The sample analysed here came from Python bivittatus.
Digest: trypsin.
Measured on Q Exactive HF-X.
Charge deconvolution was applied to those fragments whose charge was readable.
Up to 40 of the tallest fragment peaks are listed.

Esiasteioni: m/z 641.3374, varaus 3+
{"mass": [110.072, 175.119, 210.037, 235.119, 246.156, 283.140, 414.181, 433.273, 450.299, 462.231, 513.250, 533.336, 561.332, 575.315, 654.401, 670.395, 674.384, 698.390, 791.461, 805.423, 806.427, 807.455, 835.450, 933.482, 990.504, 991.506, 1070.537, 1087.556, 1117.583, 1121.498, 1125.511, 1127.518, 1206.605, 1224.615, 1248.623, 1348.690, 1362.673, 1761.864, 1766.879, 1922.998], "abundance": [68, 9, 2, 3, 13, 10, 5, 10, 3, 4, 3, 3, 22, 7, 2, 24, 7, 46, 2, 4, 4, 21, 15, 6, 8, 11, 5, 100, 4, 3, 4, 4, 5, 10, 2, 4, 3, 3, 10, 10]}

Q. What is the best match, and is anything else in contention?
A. [TMTpro]-QQHHPGQMVLSEAR (firm, 99%)

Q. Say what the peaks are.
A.
ion	m/z
immonium H	110.072
y_1	175.119
internal HP	235.119
y_2	246.156
internal PGQ	283.140
internal PGQM	414.181
b_1	433.273
y_4	462.231
internal PGQMV	513.250
a_2	533.336
b_2	561.332
y_5	575.315
a_3	670.395
y_6	674.384
b_3	698.390
y_7	805.423
y_7 M+1	806.427
a_4	807.455
b_4	835.450
y_8	933.482
y_9	990.504
y_10-NH3	1070.537
y_10	1087.556
b_7	1117.583
y_11-H2O	1206.605
y_11	1224.615
b_8	1248.623

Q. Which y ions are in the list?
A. y1, y2, y4, y5, y6, y7, y8, y9, y10 and y11.